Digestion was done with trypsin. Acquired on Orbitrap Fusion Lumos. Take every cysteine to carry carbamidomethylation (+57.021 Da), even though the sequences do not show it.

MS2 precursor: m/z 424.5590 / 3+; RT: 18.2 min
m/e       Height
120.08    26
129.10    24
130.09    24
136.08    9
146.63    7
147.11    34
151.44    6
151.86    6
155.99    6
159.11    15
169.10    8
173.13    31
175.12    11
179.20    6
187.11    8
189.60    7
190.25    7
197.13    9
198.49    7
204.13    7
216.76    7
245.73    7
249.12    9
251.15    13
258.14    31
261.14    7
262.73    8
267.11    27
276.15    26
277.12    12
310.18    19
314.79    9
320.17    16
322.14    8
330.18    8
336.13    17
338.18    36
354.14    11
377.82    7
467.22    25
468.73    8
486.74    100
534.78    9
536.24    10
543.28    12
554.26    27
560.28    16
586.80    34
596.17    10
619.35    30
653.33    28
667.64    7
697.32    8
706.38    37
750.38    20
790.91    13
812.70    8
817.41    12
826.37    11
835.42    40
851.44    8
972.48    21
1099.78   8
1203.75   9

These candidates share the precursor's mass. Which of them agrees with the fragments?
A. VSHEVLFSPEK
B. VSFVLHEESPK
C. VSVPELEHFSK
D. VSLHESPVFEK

The answer is D, VSLHESPVFEK. In terms of matched b and y ions, the counts are 5 for A, 4 for B, 4 for C and 13 for D.

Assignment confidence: 99%
Fragment annotation: 120.08 (immonium F); 129.10 (y1-H2O+); 130.09 (y1-NH3+); 147.11 (y1+); 159.11 (a2+); 169.10 (b2-H2O+); 187.11 (b2+); 197.13 (internal PV); 249.12 (internal FE-CO); 251.15 (internal LH); 258.14 (y2-H2O+); 267.11 (internal HE); 276.15 (y2+); 277.12 (internal FE); 310.18 (y5++); 320.17 (internal SLH-H2O); 336.13 (internal HES-H2O); 338.18 (internal SLH); 354.14 (internal HES); 467.22 (internal SLHE); 486.74 (y8++); 543.28 (y9++); 586.80 (y10++); 619.35 (y5+); 653.33 (b6+); 706.38 (y6+); 750.38 (b7+); 817.41 (y7-H2O+); 835.42 (y7+); 972.48 (y8+)